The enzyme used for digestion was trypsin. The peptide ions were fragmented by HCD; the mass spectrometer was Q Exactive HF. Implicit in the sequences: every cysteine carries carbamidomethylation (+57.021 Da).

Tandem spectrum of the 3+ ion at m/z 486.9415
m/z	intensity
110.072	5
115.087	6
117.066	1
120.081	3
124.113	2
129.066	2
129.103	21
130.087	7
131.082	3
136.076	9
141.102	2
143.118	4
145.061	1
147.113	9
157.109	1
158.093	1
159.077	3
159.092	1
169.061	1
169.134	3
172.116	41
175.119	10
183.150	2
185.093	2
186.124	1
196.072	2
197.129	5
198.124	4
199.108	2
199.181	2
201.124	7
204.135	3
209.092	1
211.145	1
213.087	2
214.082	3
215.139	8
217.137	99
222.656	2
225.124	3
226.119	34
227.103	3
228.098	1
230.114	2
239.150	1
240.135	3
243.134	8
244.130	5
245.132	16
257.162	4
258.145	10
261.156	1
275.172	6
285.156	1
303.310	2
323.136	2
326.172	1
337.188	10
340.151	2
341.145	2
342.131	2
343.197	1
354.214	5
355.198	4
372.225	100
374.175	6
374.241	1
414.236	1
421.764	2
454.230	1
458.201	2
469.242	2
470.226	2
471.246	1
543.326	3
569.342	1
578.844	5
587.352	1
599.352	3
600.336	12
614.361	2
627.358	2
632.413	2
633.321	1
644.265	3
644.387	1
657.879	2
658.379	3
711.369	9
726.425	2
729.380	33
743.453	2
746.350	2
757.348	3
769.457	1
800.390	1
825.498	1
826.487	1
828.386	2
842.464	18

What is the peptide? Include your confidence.
#1 GSSAADKVVAEIRR (confidence 0.99)

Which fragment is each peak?
175.119 -> y1 | 222.656 -> y3 2+ | 644.387 -> y5 | 743.453 -> y6 | 421.764 -> y7 2+ | 543.326 -> y9 2+ | 578.844 -> y10 2+ | 614.361 -> y11 2+ | 657.879 -> y12 2+ | 145.061 -> b2 | 157.109 -> y1-H2O | 158.093 -> y1-NH3 | 627.358 -> y5-NH3 | 726.425 -> y6-NH3 | 825.498 -> y7-NH3 | 214.082 -> b3-H2O | 117.066 -> a2 | 230.114 -> internal SAA | 343.197 -> internal DKV | 414.236 -> internal ADKV | 658.379 -> y12 2+ isotope

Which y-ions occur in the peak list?
y1, y3, y5, y6, y7, y9, y10, y11 and y12.

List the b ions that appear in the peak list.
b2.